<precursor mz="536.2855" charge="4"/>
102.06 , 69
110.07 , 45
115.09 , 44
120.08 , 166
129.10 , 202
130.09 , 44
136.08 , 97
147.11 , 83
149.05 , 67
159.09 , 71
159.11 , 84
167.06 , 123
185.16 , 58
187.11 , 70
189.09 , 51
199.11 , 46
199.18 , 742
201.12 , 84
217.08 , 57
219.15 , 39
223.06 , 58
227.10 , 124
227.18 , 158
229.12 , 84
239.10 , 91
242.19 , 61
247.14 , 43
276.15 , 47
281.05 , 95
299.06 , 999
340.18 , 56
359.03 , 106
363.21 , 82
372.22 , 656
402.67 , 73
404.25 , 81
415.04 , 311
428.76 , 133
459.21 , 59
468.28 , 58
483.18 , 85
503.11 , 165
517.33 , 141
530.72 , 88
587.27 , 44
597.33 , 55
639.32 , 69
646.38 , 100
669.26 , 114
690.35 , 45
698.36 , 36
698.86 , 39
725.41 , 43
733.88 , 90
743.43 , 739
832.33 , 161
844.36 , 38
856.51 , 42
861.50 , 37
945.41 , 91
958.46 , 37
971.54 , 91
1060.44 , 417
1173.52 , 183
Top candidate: IISEEHWYLDLPELKEK, probability 99%
Modified residues: none
Elemental formula: C100H152N22O30
Calculated mass: 2141.1045 Da
Explained intensity: 52%
Bonds covered: 9 of 16
Protein match: M-phase phosphoprotein 6 (MPHOSPH6, Q99547)
Location: 38-54
Protein's organism: Homo sapiens
Ion assignments: 147.11: y1, 276.15: y2, 404.25: y3, 517.33: y4, 646.38: y5, 743.43: y6, 372.22: y6^2, 856.51: y7, 428.76: y7^2, 971.54: y8, 639.32: y15^3, 227.18: b2, 129.10: y1-18, 130.09: y1-17, 725.41: y6-18, 363.21: y6-18^2, 199.18: a2, 189.09: internal SE-28, 199.11: internal PE-28, 201.12: internal IS, 217.08: internal SE, 227.10: internal PE, 229.12: internal LD, 242.19: internal LK, 340.18: internal LPE, 468.28: internal PELK, 483.18: internal SEEH, 102.06: immonium E, 110.07: immonium H, 136.08: immonium Y, 159.09: immonium W

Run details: The specimen is from Homo sapiens. Recorded for this sample: strain: HEK293T; medium: DMEM with 10% fetal calf serum and 2 mM glutamine; method: Q Exactive, HCD, label-free. Protease used: trypsin. Acquired with HCD fragmentation.